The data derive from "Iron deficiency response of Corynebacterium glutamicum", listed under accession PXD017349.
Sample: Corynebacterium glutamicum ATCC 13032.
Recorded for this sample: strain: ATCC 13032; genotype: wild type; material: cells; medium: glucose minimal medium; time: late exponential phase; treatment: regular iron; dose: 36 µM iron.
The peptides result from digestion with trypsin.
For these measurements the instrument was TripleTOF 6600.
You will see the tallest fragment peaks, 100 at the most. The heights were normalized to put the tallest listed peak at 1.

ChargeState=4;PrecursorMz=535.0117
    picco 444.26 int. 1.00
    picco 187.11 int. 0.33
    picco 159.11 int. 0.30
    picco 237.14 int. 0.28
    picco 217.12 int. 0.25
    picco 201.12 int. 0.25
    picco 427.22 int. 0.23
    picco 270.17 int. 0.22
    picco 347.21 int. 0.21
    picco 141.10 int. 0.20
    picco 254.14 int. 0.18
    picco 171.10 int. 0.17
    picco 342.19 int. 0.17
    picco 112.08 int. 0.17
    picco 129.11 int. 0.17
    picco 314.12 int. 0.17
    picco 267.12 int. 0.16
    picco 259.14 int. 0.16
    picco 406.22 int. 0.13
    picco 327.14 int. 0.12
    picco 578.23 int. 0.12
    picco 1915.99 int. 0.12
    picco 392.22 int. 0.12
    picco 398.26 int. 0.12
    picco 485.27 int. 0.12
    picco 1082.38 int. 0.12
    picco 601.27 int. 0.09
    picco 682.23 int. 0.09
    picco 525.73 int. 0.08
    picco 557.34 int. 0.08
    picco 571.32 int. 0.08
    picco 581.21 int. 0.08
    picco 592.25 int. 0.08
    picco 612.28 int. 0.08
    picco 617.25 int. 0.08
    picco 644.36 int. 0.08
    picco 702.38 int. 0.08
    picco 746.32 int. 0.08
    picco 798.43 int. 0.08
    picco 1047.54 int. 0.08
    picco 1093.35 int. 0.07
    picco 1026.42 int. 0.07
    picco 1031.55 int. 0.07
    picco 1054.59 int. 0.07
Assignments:
347.21	y(3) +ATR
444.26	y(4) +P
557.34	y(5) +I
427.22	b(4)
259.14	y(2)-17
270.17	y(5)-18(2+)
201.12	a(2)
Interpretation: DLPTYTDDAVSVDTSIPATR
Reliability: 60%
Close rivals: none of these (40%)